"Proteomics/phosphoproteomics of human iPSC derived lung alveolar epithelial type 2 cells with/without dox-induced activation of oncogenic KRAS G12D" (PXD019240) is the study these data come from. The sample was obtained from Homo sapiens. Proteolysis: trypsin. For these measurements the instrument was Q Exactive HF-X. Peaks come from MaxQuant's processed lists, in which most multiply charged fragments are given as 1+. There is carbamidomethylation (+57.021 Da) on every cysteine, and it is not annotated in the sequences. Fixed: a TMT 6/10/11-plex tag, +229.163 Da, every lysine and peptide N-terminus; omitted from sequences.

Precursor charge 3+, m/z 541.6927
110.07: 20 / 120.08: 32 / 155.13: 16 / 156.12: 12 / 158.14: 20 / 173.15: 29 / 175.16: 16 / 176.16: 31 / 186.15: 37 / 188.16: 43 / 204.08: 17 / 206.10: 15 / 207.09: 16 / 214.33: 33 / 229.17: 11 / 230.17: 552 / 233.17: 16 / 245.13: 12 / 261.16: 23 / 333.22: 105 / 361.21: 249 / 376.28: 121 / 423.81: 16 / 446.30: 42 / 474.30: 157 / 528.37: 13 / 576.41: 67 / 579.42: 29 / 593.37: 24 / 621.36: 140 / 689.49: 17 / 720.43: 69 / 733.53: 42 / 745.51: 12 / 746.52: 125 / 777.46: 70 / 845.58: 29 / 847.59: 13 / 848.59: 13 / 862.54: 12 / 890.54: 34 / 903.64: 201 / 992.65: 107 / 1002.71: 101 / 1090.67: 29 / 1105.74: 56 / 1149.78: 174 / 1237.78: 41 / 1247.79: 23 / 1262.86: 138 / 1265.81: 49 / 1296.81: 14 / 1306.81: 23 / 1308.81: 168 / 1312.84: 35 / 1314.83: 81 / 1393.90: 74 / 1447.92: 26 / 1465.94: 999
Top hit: MIFVGIKK (99%)
Modified residues: only the fixed ones; Calculated monoisotopic mass: 1622.0562 Da
Identified fragments:
376.28  y1+
733.53  y2+
423.81  y3++
903.64  y4+
1002.71  y5+
1149.78  y6+
1262.86  y7+
361.21  b1+
474.30  b2+
621.36  b3+
720.43  b4+
777.46  b5+
890.54  b6+
1247.79  b7+
333.22  a1+
446.30  a2+
593.37  a3+
862.54  a6+
528.37  internal-GIK
120.08  Imm-F
230.17  whole tag